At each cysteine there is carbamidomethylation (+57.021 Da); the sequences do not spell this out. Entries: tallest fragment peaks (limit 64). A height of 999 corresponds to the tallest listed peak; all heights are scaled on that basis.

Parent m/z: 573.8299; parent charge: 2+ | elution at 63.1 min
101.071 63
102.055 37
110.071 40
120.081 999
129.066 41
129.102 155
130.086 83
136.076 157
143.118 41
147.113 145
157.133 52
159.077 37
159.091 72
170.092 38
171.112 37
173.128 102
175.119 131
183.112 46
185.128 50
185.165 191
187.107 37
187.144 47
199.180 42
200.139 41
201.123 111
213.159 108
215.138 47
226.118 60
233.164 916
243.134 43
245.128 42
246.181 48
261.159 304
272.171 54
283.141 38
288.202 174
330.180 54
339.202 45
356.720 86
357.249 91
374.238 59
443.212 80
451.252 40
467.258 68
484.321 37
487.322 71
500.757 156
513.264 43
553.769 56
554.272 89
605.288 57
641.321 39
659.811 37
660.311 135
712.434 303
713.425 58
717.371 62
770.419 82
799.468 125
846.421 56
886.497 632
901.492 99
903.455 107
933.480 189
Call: FLSSPQLQVK, 99%
PTMs: none; Monoisotopic mass: 1145.6445 Da; Backbone bonds with an ion: 7 of 9; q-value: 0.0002
Annotated peaks: 147.11 y1, 246.18 y2, 374.24 y3, 487.32 y4, 712.43 y6, 356.72 y6^2+, 799.47 y7, 886.50 y8, 261.16 b2, 129.10 y1-18, 130.09 y1-17, 330.18 b3-18, 233.16 a2, 173.13 int(LS-28), 183.11 int(LS-18), 201.12 int(LS), 226.12 int(PQ), 339.20 int(PQL), 467.26 int(PQLQ), 101.07 Q immonium, 120.08 F immonium

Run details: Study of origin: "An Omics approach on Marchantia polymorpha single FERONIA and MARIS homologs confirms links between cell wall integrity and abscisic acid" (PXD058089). Source species: Marchantia polymorpha. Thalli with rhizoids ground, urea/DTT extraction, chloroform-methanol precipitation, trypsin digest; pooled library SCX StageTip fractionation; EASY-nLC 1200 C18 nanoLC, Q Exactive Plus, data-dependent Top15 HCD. Recorded for this sample: run type: fraction series; material: thallus with rhizoids; pooled conditions: Tak-1, Tak-2, Mpfer-1, Mpmri-1; extract: strong cation exchange fractionation; fraction: SCX fraction 7. Peptides were produced with trypsin as the protease. Instrument = Q Exactive Plus; fragmentation = HCD.